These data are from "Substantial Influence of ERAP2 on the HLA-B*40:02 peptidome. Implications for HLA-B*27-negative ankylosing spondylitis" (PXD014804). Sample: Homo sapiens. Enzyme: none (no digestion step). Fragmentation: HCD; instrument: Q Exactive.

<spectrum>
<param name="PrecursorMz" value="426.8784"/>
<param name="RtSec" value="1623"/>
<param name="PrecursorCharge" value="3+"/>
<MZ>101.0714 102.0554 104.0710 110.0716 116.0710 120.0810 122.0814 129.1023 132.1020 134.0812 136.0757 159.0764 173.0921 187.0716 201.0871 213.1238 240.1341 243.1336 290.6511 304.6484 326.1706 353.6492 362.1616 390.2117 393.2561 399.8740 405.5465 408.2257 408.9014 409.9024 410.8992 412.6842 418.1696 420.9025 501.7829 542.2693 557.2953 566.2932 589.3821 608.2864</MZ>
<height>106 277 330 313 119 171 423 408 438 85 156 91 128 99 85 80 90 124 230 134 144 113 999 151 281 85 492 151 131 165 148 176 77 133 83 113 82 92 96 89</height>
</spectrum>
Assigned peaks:
mz,ion
132.1020,y1
501.7829,y8^2
566.2932,y9^2
243.1336,y2-H2O
557.2953,y9-H2O^2
405.5465,parent-CH4SO^3
101.0714,Imm-Q
102.0554,Imm-E
Sequence: M(+15.99)EVEKEKQEL
Conf.: very likely
Mods: oxidation on M1
Calculated monoisotopic mass: 1277.6173 Da
Mass error: -3.1 ppm
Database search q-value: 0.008
Protein's organism: Homo sapiens
Measured neutral mass: 1277.613 Da
Order taken from the database: V3-E9